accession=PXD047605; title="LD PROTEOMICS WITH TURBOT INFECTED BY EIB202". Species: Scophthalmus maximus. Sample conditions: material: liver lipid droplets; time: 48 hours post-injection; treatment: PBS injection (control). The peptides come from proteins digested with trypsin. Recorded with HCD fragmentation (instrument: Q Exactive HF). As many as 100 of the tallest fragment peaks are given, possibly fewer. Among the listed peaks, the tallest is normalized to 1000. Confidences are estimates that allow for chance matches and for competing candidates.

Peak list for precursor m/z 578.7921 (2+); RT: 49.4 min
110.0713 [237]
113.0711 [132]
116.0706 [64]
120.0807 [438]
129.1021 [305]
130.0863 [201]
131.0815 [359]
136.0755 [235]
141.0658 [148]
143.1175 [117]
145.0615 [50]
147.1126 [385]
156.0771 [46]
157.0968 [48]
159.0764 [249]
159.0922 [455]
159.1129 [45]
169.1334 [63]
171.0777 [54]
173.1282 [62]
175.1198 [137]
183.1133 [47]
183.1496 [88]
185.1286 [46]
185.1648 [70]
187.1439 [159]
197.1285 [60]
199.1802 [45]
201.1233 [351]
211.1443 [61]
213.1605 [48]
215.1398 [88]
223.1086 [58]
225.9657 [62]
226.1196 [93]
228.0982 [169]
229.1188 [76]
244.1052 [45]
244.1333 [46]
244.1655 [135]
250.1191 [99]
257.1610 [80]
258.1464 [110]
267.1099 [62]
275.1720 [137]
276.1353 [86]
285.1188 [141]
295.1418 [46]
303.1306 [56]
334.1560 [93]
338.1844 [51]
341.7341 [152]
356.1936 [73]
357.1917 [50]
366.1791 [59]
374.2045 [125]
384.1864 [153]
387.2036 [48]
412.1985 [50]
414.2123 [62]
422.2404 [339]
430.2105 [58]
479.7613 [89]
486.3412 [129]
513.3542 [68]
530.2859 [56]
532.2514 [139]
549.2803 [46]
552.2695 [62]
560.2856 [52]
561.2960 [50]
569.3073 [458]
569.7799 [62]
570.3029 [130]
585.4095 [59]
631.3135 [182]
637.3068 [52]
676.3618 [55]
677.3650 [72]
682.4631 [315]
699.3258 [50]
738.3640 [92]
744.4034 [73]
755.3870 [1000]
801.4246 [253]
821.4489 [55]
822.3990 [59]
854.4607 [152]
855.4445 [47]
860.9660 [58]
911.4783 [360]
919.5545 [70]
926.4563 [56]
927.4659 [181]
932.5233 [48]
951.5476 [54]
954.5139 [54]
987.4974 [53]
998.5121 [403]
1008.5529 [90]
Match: GTSGVWFFQK - 0.99
Modified residues: none | Calculated monoisotopic mass: 1155.5713 Da | Error: -1.4 ppm | Bond coverage: 8 of 9 | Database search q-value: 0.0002 | Observed mass: 1155.570 Da | Order not shown by the fragments: G1-T2
Peak annotations: 120.0807 -> F immonium; 129.1021 -> y1-H2O+; 130.0863 -> y1-NH3+; 131.0815 -> a2+; 141.0658 -> b2-H2O+; 145.0615 -> int SG; 147.1126 -> y1+; 157.0968 -> int GV; 159.0764 -> b2+; 159.0922 -> W immonium; 228.0982 -> b3-H2O+; 257.1610 -> y2-H2O+; 258.1464 -> y2-NH3+; 275.1720 -> y2+; 276.1353 -> int FQ; 285.1188 -> b4-H2O+; 295.1418 -> int FF; 303.1306 -> b4+; 334.1560 -> int WF; 384.1864 -> b5-H2O+; 422.2404 -> y3+; 430.2105 -> int SGVW; 569.3073 -> y4+; 738.3640 -> y5-NH3+; 755.3870 -> y5+; 854.4607 -> y6+; 911.4783 -> y7+; 998.5121 -> y8+